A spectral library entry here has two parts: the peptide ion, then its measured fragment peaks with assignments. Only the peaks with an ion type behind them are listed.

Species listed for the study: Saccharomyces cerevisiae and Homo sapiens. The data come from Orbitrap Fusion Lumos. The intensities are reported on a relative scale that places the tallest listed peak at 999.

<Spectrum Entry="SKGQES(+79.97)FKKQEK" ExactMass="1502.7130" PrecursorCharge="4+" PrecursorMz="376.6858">
<mz_array>129.103 130.087 147.113 198.124 199.108 216.135 255.146 258.146 276.156 322.194 330.707 386.200 387.189 404.215 438.752 503.273 514.299 532.311 595.814 660.406</mz_array>
<intensity_array>999 87 122 27 21 82 24 65 28 21 37 87 73 48 35 42 23 109 35 39</intensity_array>
<ion>"y1-H2O" "y1-NH3" "y1" "b2-H2O" "b2-NH3" "b2" "b3-H2O" "y2-H2O" "y2" "y5-NH3++" "y5++" "y3-H2O" "y3-NH3" "y3" "y7-H3PO4++" "y8-H3PO4++" "y4-H2O" "y4" "y10-H3PO4++" "y5"</ion>
</Spectrum>
Confidence: very strong, 99%